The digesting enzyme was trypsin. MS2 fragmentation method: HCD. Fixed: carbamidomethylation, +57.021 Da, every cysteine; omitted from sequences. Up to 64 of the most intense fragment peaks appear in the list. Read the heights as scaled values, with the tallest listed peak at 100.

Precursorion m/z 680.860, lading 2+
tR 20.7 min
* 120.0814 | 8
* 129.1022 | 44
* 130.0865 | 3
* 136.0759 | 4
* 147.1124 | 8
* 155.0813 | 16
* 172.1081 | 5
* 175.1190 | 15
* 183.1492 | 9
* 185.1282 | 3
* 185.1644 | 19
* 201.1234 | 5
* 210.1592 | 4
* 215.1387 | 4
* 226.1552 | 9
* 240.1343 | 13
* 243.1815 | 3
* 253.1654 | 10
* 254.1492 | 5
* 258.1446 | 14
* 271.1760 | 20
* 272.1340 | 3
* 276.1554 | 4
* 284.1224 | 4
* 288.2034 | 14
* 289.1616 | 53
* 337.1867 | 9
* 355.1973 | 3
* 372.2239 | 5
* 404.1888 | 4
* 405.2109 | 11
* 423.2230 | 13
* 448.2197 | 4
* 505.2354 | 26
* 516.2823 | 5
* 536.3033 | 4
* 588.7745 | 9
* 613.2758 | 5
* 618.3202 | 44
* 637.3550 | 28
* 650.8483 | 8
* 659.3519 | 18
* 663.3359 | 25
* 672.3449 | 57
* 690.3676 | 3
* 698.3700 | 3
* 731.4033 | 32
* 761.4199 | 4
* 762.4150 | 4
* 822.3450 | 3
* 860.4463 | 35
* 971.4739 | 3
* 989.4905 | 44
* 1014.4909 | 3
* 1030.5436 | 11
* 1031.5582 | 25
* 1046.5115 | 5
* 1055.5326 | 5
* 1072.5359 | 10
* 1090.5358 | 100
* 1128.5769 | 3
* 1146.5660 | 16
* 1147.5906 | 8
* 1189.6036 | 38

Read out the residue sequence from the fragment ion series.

Precursor m/z 680.860, charge 2+, neutral mass 1359.705 Da.

y ladder, starting at 19.018 for water plus a proton, read from the C-terminus:
y1 175.1190: +156.1012 = R
y2 289.1616: +114.0426 = N
y3 404.1888: +115.0272 = D
y4 505.2354: +101.0466 = T
y5 618.3202: +113.0848 = L/I
y6 731.4033: +113.0831 = L/I
y7 860.4463: +129.0430 = E
y8 989.4905: +129.0442 = E
y9 1090.5358: +101.0453 = T
y10 1189.6036: +99.0678 = V
Between the last y ion and the whole peptide (MH+): 171.11 = K with the terminal +43.01

For the b series, read from the N-terminus and start from a proton (1.007):
b1 172.1081: +171.1008 = K with the terminal +43.01
b2 271.1760: +99.0679 = V
b3 372.2239: +101.0479 = T

(+43.01)-KVTEELLTDNR is the matched peptide, and its calculated mass is 1359.699 Da. Telling L from I takes more than these masses.

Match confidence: 99%
Fragment annotation:
m/z 172.1081: b1
m/z 175.1190: y1
m/z 201.1234: int. VT
m/z 215.1387: int. LT
m/z 243.1815: a2
m/z 253.1654: b2-H2O
m/z 254.1492: b2-NH3
m/z 271.1760: b2
m/z 272.1340: y2-NH3
m/z 289.1616: y2
m/z 355.1973: b3-NH3
m/z 372.2239: b3
m/z 404.1888: y3
m/z 505.2354: y4
m/z 618.3202: y5
m/z 672.3449: precursor-NH3(2+)
m/z 731.4033: y6
m/z 860.4463: y7
m/z 971.4739: y8-H2O
m/z 989.4905: y8
m/z 1055.5326: b9-NH3
m/z 1090.5358: y9
m/z 1189.6036: y10